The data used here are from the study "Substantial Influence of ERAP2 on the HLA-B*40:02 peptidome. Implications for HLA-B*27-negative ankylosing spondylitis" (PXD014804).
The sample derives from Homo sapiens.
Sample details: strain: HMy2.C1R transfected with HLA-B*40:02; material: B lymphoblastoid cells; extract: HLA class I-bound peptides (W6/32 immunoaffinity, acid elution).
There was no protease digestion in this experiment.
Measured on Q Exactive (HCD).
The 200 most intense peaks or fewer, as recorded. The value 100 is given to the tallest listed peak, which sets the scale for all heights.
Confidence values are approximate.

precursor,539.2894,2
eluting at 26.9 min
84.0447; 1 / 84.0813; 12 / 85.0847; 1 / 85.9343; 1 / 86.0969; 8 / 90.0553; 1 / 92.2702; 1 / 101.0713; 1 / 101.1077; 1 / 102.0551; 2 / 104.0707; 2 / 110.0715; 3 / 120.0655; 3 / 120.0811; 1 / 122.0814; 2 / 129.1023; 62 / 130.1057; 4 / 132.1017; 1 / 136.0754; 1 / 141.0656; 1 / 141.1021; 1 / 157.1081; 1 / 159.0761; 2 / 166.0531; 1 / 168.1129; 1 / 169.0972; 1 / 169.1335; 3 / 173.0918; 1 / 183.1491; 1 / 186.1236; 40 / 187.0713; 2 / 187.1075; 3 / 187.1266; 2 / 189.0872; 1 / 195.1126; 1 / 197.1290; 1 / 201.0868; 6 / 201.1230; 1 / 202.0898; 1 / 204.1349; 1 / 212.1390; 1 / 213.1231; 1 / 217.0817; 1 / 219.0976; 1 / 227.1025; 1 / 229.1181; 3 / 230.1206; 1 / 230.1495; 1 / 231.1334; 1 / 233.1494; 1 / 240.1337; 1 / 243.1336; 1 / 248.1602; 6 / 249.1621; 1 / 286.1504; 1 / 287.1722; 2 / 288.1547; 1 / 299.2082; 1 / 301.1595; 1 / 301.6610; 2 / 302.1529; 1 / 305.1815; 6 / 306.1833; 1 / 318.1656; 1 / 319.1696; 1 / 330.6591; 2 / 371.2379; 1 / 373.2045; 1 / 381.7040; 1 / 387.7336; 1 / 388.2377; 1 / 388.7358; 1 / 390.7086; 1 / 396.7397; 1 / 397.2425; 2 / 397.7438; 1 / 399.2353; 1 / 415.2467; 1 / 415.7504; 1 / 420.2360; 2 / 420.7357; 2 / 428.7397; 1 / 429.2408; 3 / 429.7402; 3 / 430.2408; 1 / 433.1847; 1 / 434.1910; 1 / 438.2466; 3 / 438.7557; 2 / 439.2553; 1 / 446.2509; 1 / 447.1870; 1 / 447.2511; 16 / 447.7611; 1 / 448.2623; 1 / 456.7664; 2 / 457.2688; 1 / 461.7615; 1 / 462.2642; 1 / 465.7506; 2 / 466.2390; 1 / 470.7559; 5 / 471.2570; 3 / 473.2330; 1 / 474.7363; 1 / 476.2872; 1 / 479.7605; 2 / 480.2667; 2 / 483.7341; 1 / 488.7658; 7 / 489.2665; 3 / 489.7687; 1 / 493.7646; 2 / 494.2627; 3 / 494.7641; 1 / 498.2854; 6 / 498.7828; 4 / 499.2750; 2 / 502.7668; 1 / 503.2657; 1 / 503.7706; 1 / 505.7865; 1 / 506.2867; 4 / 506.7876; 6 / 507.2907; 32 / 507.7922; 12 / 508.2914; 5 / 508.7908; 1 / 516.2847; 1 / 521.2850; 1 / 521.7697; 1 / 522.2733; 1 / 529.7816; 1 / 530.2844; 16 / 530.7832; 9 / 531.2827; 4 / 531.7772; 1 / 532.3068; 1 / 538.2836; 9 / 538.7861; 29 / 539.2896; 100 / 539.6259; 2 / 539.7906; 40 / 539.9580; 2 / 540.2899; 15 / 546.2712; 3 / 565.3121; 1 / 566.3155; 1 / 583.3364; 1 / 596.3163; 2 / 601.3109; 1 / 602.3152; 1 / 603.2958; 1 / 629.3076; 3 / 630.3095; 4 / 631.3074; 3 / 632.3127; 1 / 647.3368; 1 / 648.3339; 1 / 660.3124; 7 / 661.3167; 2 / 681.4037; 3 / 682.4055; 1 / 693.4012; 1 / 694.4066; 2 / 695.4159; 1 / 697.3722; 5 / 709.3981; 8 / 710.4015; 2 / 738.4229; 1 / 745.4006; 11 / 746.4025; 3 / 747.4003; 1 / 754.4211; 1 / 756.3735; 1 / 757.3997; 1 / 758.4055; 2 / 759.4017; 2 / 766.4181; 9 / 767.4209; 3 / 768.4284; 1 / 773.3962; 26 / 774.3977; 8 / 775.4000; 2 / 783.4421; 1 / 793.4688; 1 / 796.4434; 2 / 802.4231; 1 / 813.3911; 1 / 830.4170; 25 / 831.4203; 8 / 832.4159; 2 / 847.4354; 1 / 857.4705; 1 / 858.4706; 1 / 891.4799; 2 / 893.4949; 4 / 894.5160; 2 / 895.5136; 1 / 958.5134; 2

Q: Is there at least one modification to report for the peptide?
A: Yes, it bears oxidation on M4.

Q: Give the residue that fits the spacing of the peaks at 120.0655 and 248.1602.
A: The difference is 128.0947, which corresponds to lysine (K), residue mass 128.0950.

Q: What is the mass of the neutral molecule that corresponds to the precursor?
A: It comes to 1076.564 Da, via (m/z − 1.00728) × 2.

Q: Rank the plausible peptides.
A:
1. RELM[Oxidation]GGIGKT: secure, 99%

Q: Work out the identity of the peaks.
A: 84.0447 is E-18 immonium, 84.0813 is K-17 immonium, 85.0847 is K-17 immonium iso1, 86.0969 is L/I immonium, 101.1077 is K immonium, 102.0551 is y1-18, 120.0655 is y1, 230.1495 is y2-18, 231.1334 is y2-17, 248.1602 is y2, 249.1621 is y2 iso1, 286.1504 is b2, 287.1722 is y3-18, 288.1547 is y3-17, 299.2082 is internal-IGK, 302.1529 is b5(2+), 305.1815 is y3, 306.1833 is y3 iso1, 330.6591 is b6(2+), 371.2379 is a3, 399.2353 is b3, 447.1870 is internal-ELM[Oxidation]G, 470.7559 is b9-18(2+), 471.2570 is b9-18(2+) iso1, 479.7605 is b9(2+), 480.2667 is b9(2+) iso1, 507.2907 is precursor-64(2+), 507.7922 is precursor-64(2+) iso1, 508.2914 is precursor-64(2+) iso2, 508.7908 is precursor-64(2+) iso3, 530.2844 is precursor-18(2+), 530.7832 is precursor-18(2+) iso1, 531.2827 is precursor-18(2+) iso2, 532.3068 is y6, 539.2896 is precursor(2+), 539.7906 is precursor(2+) iso1, 540.2899 is precursor(2+) iso2, 546.2712 is b4, 596.3163 is b6-64, 603.2958 is b5, 660.3124 is b6, 661.3167 is b6 iso1, 709.3981 is b7-64, 710.4015 is b7-64 iso1, 745.4006 is a7, 746.4025 is a7 iso1, 747.4003 is a7 iso2, 756.3735 is b7-17, 766.4181 is b8-64, 767.4209 is b8-64 iso1, 768.4284 is b8-64 iso2, 773.3962 is b7, 774.3977 is b7 iso1, 775.4000 is b7 iso2, 802.4231 is a8, 813.3911 is b8-17, 830.4170 is b8, 831.4203 is b8 iso1, 857.4705 is y9-64, 858.4706 is y9-64 iso1, 894.5160 is b9-64, 895.5136 is b9-64 iso1, 958.5134 is b9

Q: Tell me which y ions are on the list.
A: y1, y2, y3 and y6.